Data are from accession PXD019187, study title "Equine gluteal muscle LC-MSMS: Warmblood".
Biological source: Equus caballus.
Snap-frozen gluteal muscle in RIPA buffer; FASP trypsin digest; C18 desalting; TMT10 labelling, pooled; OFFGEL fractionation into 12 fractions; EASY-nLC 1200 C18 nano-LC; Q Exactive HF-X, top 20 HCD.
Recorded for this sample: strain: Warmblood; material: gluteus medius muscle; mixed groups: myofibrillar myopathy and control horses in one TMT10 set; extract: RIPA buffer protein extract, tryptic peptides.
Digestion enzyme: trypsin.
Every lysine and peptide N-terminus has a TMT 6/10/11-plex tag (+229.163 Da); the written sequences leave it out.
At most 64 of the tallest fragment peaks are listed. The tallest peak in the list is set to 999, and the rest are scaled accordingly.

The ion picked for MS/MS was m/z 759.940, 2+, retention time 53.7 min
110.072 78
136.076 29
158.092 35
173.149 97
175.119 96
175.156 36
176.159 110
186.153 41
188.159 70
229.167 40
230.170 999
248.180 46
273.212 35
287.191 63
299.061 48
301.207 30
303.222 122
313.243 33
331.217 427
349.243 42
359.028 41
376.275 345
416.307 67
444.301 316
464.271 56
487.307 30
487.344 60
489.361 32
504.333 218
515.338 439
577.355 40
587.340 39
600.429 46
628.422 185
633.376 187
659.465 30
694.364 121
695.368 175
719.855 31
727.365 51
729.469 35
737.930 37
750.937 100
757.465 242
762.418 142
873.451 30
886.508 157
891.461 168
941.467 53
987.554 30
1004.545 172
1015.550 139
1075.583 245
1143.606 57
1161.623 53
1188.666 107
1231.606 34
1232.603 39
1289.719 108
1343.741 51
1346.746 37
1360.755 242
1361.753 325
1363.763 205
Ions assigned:
- y1, 376.275
- y2, 504.333
- y3, 633.376
- y4, 762.418
- y5, 891.461
- y6, 1004.545
- y7, 1075.583
- y8, 1188.666
- b1, 331.217
- b2, 444.301
- b3, 515.338
- b4, 628.422
- b5, 757.465
- b6, 886.508
- b7, 1015.550
- b8, 1143.606
- y2-NH3, 487.307
- y5-H2O, 873.451
- a1, 303.222
- a2, 416.307
- a3, 487.344
- a4, 600.429
- a5, 729.469
- a7, 987.554
- precursor-H2O(2+), 750.937
- tag ion, 230.170
What it could be:
#1 TLALEEEQK [secure, 99%]
PTMs: only the fixed ones
Formula: C61[13C]8H117N13[15N]2O22
Calculated mass: 1517.8707 Da
Backbone bonds with an ion: 8 of 8
Protein: Coiled-coil domain containing 13 (CCDC13, A0A3Q2I488)
Position in protein: 593-601
Protein's organism: Equus caballus
Measured neutral mass: 1517.865 Da
Order not shown by the fragments: none